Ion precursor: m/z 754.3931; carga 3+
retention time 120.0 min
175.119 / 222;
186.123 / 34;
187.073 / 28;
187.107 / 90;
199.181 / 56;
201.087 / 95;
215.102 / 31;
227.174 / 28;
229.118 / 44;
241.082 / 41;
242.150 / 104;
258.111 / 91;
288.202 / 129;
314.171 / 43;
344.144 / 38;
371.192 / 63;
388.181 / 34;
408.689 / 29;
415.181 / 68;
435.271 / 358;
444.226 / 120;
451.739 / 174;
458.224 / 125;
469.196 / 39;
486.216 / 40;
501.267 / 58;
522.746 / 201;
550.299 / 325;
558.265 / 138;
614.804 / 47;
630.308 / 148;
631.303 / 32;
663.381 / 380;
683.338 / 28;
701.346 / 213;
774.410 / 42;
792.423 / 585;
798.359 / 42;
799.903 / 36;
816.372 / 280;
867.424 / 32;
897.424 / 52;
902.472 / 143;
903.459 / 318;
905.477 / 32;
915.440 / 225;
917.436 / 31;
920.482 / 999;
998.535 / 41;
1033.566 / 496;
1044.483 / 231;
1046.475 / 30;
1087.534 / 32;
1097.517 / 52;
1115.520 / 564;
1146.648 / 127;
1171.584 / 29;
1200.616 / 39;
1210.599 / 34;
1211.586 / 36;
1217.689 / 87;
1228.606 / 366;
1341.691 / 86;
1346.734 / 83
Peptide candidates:
1. K[Carboxymethyl]SDLEANVEALIQEIDFLR (75%)
2. other (25%)
Neutral mass: 2260.157 Da
Fragment assignments: y7 (920.482), y6 (792.423), b10 (1115.520), y8 (1033.566), y5 (663.381), b11 (1228.606), y3 (435.271), y4 (550.299), y7-NH3 (903.459), b7 (816.372), b9 (1044.483), b8 (915.440), y1 (175.119), b9++ (522.746), y7-H2O++ (451.739), y7-H2O (902.472), b10++ (558.265), y2 (288.202), y9 (1146.648), b8++ (458.224), internal IQ (242.150), internal EA (201.087), y10 (1217.689), b12 (1341.691), y11 (1346.734), internal IQE (371.192), internal LI-CO (199.181), b10-H2O (1097.517), b8-H2O (897.424), b11++ (614.804), internal DL (229.118), internal LEA (314.171), b7-H2O (798.359), y6-H2O (774.410), internal QEID (486.216), a11 (1200.616), b14++ (799.903), b11-NH3 (1211.586), b11-H2O (1210.599), b7++ (408.689), internal LI (227.174)

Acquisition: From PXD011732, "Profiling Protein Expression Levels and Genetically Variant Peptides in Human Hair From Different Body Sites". The sample originates from Homo sapiens. The digestion used trypsin. The mass spectrometer used was Q Exactive, with HCD as the fragmentation method.